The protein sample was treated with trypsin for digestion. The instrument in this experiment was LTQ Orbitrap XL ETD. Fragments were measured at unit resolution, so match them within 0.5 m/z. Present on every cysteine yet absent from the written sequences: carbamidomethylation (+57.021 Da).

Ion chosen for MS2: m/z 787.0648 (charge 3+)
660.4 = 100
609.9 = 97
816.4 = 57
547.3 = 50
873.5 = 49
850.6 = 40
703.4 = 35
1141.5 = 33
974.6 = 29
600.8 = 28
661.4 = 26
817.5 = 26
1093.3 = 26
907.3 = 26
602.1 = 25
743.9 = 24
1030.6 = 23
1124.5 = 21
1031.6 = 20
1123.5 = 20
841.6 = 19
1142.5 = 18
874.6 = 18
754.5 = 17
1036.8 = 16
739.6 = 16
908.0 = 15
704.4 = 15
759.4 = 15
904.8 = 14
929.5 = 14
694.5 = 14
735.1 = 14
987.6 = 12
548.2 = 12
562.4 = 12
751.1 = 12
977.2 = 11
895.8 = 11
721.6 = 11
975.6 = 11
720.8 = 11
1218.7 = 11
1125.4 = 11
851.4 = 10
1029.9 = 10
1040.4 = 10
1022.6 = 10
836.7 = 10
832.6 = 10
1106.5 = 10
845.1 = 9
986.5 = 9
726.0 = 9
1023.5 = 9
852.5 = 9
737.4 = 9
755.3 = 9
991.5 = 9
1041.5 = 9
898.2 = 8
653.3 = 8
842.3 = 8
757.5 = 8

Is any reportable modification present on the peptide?
No, nothing to report.

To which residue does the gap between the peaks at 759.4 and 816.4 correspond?
A gap of 57.0 fits glycine (G), residue mass 57.0.

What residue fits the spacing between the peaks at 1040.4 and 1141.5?
Gap 101.1: threonine (T), residue mass 101.0.

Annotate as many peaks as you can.
547.3 → y4
660.4 → y5
759.4 → y6
816.4 → y7
873.5 → y8
974.6 → y9
1218.7 → y11
609.9 → y11 2+
739.6 → y14 2+
653.3 → b5
1040.4 → b9
1141.5 → b10
743.9 → b13 2+
850.6 → b16 2+
1036.8 → b19 2+
1093.3 → b20 2+
1123.5 → y20 2+ or b10-H2O
548.2 → y4 isotope
661.4 → y5 isotope
817.5 → y7 isotope
874.6 → y8 isotope
975.6 → y9 isotope
1142.5 → b10 isotope

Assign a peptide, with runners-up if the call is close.
IFQYTDNGTTPFTGGVLCVLR
Probability: 99%

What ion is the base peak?
Ion y5 is the peak at m/z 660.4: the last 5 residues (LCVLR), charge 1+.